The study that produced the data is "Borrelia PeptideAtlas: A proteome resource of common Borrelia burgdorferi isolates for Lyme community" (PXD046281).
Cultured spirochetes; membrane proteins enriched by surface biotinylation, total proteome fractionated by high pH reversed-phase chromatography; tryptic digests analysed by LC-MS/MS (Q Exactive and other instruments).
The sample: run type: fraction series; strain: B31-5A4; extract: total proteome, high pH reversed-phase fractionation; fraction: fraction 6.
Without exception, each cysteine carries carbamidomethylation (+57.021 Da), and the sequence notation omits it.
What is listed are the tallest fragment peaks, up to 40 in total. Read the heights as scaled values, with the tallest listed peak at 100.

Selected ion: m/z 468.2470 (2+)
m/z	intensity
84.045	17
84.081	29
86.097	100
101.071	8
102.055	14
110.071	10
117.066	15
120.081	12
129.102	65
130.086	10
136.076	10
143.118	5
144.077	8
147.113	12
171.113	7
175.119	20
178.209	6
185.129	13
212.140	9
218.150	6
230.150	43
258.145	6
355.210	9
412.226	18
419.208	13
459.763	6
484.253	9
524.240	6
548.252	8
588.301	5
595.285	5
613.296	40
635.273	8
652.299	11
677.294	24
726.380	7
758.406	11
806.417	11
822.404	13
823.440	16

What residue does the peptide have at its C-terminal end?
K = lysine.

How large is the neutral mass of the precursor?
The neutral mass is 934.479 Da, from (m/z − 1.00728) × 2.

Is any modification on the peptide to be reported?
Yes, this peptide carries oxidation on M6.

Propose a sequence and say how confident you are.
LGIQEM(+15.99)TK
Probability correct: 99%

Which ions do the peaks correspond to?
147.113: y1, 524.240: y4, 652.299: y5, 822.404: y7, 171.113: b2, 129.102: y1-H2O, 130.086: y1-NH3, 230.150: y2-H2O, 588.301: y5-CH4SO, 635.273: y5-NH3, 758.406: y7-CH4SO, 143.118: a2, 84.045: E-H2O immonium, 84.081: K-NH3 immonium, 86.097: L/I immonium, 101.071: Q immonium, 102.055: E immonium